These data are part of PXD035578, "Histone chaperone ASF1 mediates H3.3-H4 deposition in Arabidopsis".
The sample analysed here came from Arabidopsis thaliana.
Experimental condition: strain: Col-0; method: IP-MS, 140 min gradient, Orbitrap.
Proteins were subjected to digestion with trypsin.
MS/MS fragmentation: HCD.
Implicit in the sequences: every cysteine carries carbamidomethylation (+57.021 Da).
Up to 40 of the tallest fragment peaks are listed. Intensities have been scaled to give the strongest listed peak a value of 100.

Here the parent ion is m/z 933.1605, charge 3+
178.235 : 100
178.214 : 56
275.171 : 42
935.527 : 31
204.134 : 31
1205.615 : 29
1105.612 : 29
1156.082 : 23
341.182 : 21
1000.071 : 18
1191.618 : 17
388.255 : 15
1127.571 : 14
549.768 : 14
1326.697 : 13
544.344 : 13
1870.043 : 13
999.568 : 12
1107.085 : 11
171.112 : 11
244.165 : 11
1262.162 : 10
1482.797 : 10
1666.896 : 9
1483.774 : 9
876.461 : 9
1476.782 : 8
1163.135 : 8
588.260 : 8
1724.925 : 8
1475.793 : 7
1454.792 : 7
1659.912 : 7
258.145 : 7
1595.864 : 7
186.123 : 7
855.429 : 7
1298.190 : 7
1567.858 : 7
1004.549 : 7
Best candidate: VASSENPDKPIALAVERPTYDGVIAGK
ID confidence: highly likely, 90%
Elemental formula: C123H201N33O41 | Calculated monoisotopic mass: 2796.4658 Da | Precursor mass error: -2.2 ppm | Intensity explained: 55% | Bonds covered: 12 of 26 | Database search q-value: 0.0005 | Specificity: one end was not made by the enzyme | Residues the ladder does not order: V1-A2, S4-N6, P7-D8, P10-I11, A12-L13, A14-D21, G26-K27
Ion assignments: b(2) (171.112); y(2)-H2O (186.123); y(2) (204.134); y(5)^2 (244.165); b(3) (258.145); y(3) (275.171); internal PDK (341.182); y(4) (388.255); y(6) (544.344); b(6) (588.260); y(25)^3 (876.461); y(18)^2 (935.527); y(19)^2 (999.568); y(19)^2 M+1 (1000.071); y(21)^2 (1105.612); b(21)^2 (1127.571); b(22)^2 (1156.082); b(23)^2 (1205.615); b(24)^2 (1262.162); y(14) (1475.793); y(16) (1659.912); y(18) (1870.043)